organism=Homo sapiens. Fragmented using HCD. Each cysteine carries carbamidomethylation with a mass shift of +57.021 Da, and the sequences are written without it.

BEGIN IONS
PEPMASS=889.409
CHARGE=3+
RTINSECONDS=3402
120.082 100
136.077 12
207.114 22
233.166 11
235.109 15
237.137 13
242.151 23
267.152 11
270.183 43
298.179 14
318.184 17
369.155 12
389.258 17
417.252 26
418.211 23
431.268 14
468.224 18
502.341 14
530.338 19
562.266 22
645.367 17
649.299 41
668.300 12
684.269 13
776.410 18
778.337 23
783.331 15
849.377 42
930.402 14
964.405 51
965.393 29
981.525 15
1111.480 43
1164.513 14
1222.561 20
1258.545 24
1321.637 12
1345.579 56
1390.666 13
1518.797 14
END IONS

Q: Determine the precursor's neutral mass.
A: That works out to 2665.205 Da: (m/z − 1.00728) × 3.

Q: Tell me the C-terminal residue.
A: Y (tyrosine).

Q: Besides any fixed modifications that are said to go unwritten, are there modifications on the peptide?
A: Yes, it is modified: oxidation on M9.

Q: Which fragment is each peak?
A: 418.21 -> y(3) +HVY, 562.27 -> y(5) +GS, 649.30 -> y(6) +S, 778.34 -> y(7) +E, 849.38 -> y(8) +A, 964.41 -> y(9) +D, 1111.48 -> y(10) +F, 1258.55 -> y(11) +F, 1345.58 -> y(12) +S, 270.18 -> b(3) +VGI, 417.25 -> b(4) +F, 530.34 -> b(5) +L, 645.37 -> b(6) +D, 776.41 -> b(7) +M, 1222.56 -> b(11), 1321.64 -> b(12) +V, 1390.67 -> b(13)-H2O, 389.26 -> a(4), 502.34 -> a(5), 207.11 -> int. SF-CO, 235.11 -> int. SF, 237.14 -> int. HV, 318.18 -> int. GIF, 369.16 -> int. SGSH, 431.27 -> int. GIFL, 120.08 -> imm. F, 136.08 -> imm. Y

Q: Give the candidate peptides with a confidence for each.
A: VGIFLDMGM(+15.99)QNVSFFDAESGSHVY
P(correct): 85%
Could also be: VGIFLDM(+15.99)GMQNVSFFDAESGSHVY (confidence 15%)

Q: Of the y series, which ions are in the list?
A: y3, y5, y6, y7, y8, y9, y10, y11 and y12.

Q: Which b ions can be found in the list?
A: b3, b4, b5, b6, b7, b11 and b12.